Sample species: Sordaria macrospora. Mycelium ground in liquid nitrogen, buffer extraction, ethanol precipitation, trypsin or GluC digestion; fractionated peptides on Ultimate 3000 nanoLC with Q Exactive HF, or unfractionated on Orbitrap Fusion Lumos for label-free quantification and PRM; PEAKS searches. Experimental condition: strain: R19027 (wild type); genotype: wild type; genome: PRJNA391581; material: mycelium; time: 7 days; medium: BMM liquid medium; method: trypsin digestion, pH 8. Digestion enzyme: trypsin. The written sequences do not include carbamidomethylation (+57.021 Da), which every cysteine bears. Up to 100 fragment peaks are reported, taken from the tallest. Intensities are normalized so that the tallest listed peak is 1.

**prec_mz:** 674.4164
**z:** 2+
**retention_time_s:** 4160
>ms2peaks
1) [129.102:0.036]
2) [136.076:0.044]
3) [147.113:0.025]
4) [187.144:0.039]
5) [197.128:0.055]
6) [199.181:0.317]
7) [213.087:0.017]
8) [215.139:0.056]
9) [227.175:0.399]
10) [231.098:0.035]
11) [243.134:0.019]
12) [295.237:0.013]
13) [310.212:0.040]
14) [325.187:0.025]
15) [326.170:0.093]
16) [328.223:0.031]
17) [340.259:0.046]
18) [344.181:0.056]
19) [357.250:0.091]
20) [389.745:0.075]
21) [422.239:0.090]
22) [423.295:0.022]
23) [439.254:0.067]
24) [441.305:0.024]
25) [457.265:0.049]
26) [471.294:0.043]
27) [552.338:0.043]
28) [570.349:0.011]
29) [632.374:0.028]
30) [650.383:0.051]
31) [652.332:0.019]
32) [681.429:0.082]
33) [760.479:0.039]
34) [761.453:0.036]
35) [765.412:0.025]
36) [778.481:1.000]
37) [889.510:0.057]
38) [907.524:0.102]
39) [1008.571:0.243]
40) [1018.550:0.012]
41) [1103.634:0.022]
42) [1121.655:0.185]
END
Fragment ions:
129.102	y1-H2O
147.113	y1
187.144	int LT-CO
197.128	int LT-H2O
199.181	a2
213.087	int TE-H2O
215.139	int LT
227.175	b2
231.098	int TE
310.212	int LLT-H2O
325.187	int PLN
326.170	int LTE-H2O
328.223	int LLT
340.259	b3
344.181	int LTE
357.250	y3
389.745	y7(2+)
422.239	int PPLN
423.295	b4-H2O
441.305	b4
457.265	int LLTE
471.294	y4
552.338	b5-H2O
570.349	b5
632.374	int PPLNPL
681.429	y6
761.453	y7-NH3
778.481	y7
889.510	y8-H2O
907.524	y8
1008.571	y9
1121.655	y10
Peptide candidates:
1. ILLTEPPLNPLK	near certain, 99%
Monoisotopic mass: 1346.8173 Da; Precursor error: +0.7 ppm; Explained intensity: 92%; Bond coverage: 8 of 11; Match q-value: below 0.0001; Protein match: Actin-related protein 2 (SMACR_06923, A0A8S8ZVW7); Residues: 110-121; Species: Sordaria macrospora; Precursor neutral mass: 1346.818 Da; Residues the ladder does not order: P7-L8, P10-L11